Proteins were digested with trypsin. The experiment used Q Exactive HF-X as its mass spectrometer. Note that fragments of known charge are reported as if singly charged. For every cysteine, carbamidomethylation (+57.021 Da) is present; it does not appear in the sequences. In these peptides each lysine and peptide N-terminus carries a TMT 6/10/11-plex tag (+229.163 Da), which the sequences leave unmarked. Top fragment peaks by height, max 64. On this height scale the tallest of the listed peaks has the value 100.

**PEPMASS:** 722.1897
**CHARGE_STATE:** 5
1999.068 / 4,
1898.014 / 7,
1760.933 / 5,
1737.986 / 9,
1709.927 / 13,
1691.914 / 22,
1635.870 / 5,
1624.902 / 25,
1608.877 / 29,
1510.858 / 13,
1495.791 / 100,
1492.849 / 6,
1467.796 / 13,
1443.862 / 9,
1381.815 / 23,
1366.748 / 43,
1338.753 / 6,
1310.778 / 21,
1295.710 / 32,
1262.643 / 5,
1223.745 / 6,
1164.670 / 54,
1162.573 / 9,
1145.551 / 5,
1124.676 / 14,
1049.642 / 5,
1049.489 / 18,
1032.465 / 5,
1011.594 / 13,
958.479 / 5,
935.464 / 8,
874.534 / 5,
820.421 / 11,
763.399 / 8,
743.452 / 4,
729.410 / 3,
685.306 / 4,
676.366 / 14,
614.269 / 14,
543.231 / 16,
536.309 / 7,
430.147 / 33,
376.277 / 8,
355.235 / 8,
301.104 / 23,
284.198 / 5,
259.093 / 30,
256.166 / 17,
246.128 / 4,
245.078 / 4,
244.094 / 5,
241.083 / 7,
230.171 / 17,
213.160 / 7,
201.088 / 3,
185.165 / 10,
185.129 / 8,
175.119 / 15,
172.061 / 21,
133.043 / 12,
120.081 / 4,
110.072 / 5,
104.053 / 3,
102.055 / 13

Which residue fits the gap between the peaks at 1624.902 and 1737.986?
A residue mass of 113.084, that of leucine or isoleucine (L/I), matches the observed gap of 113.084.

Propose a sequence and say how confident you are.
- FSKVEDMAELTCLNEASVLHNLKDR	confident

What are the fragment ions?
102.055 -> immonium E, 104.053 -> immonium M, 110.072 -> immonium H, 120.081 -> immonium F, 133.043 -> immonium C(cam), 175.119 -> y1, 185.165 -> VL-CO internal, 201.088 -> AE internal, 213.160 -> VL internal, 230.171 -> tag ion, 244.094 -> NE internal, 245.078 -> ED internal, 874.534 -> y5, 1011.594 -> y6, 1049.642 -> b5, 1124.676 -> y7, 1164.670 -> b6, 1223.745 -> y8, 1295.710 -> b7, 1310.778 -> y9, 1338.753 -> a8, 1366.748 -> b8, 1381.815 -> y10, 1467.796 -> a9, 1492.849 -> y11-H2O, 1495.791 -> b9, 1510.858 -> y11, 1608.877 -> b10, 1624.902 -> y12, 1691.914 -> b11-H2O, 1709.927 -> b11, 1737.986 -> y13, 1898.014 -> y14, 1999.068 -> y15

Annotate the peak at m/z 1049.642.
The ion at m/z 1049.642 is b5, corresponding to the first 5 residues (FSKVE), charge 1+.

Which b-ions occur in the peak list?
b5, b6, b7, b8, b9, b10 and b11.